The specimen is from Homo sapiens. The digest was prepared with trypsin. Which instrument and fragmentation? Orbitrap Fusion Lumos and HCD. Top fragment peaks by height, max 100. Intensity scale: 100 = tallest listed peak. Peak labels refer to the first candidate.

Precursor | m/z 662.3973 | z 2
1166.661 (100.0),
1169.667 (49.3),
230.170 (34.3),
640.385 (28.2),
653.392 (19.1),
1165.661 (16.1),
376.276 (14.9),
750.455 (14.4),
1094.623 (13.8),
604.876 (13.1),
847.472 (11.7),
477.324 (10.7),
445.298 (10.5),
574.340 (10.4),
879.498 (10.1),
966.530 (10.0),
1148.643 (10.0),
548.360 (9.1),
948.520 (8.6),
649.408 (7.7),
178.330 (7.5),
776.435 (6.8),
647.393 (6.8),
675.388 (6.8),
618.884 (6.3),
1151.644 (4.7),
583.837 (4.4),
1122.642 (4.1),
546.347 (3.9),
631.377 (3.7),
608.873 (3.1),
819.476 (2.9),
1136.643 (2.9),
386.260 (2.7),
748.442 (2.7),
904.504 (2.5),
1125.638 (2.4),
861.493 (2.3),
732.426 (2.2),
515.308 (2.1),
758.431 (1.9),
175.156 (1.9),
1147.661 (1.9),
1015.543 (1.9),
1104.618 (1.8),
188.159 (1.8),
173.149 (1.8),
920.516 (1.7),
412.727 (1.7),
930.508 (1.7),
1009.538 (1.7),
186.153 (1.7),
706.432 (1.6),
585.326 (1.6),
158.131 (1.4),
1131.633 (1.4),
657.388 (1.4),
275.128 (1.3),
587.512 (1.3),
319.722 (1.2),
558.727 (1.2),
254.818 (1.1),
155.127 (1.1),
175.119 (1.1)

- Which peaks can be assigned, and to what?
  * 230.170 = intact tag
* 653.392 = p-H2O 2+
* 376.276 = y1
* 750.455 = y5
* 847.472 = b6
* 477.324 = y2
* 445.298 = b2
* 574.340 = b3
* 879.498 = y6
* 548.360 = y3
* 948.520 = b7
* 649.408 = y4
* 776.435 = b5
* 647.393 = a4
* 675.388 = b4
* 618.884 = y7 2+
* 546.347 = a3
* 819.476 = a6
* 748.442 = a5
* 861.493 = y6-H2O
* 758.431 = b5-H2O
* 930.508 = b7-H2O

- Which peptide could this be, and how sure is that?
  SK[TMT6plex]ETTATK[TMT6plex] [near certain]

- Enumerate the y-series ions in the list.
  y1, y2, y3, y4, y5, y6 and y7.

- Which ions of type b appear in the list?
  b2, b3, b4, b5, b6 and b7.

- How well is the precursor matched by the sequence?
  Expected m/z 662.3978; deviation -0.8 ppm.